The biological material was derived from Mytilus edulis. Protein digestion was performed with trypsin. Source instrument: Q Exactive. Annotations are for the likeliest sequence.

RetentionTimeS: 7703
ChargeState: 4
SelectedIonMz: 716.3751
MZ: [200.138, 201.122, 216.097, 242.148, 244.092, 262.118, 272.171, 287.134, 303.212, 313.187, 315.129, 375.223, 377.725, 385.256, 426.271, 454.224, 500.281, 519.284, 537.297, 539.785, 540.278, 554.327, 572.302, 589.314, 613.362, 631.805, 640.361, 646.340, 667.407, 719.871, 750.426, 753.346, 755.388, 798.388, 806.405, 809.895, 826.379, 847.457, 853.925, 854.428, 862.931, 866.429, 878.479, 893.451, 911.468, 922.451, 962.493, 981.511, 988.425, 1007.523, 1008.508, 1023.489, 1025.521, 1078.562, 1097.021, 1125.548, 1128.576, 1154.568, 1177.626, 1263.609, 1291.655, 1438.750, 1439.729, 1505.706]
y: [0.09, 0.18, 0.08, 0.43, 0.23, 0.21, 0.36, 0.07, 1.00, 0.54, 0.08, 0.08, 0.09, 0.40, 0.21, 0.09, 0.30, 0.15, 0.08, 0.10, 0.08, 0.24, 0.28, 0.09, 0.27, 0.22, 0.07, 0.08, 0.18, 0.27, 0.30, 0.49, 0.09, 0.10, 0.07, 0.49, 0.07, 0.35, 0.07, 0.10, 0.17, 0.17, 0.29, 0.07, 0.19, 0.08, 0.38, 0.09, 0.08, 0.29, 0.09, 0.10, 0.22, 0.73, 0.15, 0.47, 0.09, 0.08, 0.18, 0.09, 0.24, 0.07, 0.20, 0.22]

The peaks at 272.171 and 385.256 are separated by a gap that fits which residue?
The peaks are 113.085 apart, matching leucine or isoleucine (L/I) with residue mass 113.084.

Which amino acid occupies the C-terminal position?
R (arginine).

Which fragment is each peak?
- 201.122: b2
- 216.097: internal NT
- 244.092: internal EN
- 262.118: internal FN
- 272.171: y2
- 287.134: internal NTA
- 385.256: y3
- 454.224: internal ENPL
- 500.281: y4
- 539.785: y9 2+
- 572.302: b5
- 589.314: y10 2+
- 613.362: y5
- 646.340: y11 2+
- 719.871: y12 2+
- 750.426: y6
- 755.388: y13 2+
- 853.925: y15-H2O 2+
- 854.428: y15-NH3 2+
- 862.931: y15 2+
- 878.479: y7
- 911.468: b8
- 1007.523: y8
- 1008.508: b9-NH3
- 1025.521: b9
- 1078.562: y9
- 1125.548: b20 2+
- 1177.626: y10
- 1291.655: y11
- 1438.750: y12

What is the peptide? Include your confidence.
LSKENPLENLNTAFNVAEQHLDIPR
Reliability: 0.99
Also possible: -

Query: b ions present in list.
b2, b5, b8, b9 and b20.

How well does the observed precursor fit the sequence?
We calculate m/z 716.3741, so the error is +1.4 ppm.